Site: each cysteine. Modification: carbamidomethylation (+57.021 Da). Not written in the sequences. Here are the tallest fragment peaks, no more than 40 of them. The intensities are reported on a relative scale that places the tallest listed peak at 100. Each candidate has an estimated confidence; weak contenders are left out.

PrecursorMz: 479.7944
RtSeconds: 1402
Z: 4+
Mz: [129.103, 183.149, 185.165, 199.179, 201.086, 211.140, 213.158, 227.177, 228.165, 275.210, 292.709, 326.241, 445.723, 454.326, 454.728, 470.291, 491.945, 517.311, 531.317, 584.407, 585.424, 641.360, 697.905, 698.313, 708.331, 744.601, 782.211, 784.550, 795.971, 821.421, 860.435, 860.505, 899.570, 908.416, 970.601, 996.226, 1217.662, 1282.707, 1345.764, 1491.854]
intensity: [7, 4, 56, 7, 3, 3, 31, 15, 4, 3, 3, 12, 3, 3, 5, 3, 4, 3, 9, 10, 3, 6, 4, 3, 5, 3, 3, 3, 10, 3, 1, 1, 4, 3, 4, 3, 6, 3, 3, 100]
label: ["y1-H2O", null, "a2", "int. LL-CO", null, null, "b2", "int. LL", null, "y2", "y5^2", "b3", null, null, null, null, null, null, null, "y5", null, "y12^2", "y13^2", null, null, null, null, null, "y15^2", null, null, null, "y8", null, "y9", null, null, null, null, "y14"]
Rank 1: VLLVPLSSHADLSPIVKK
Reliability: 0.99
Other contenders: n/a
Chemical formula: C89H154N22O24 | Bond coverage: 9 of 17 | Measured neutral mass: 1915.148 Da | Order taken from the database: V1-L2, S7-H9, D11-S13, P14-V16

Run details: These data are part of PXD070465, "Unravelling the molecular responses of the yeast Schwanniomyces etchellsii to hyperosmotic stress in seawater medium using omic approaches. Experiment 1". Sample details: organism: Schwanniomyces etchellsii; strain: CECT 11406; material: yeast cells. Protease used: trypsin. Recorded on TripleTOF 6600+.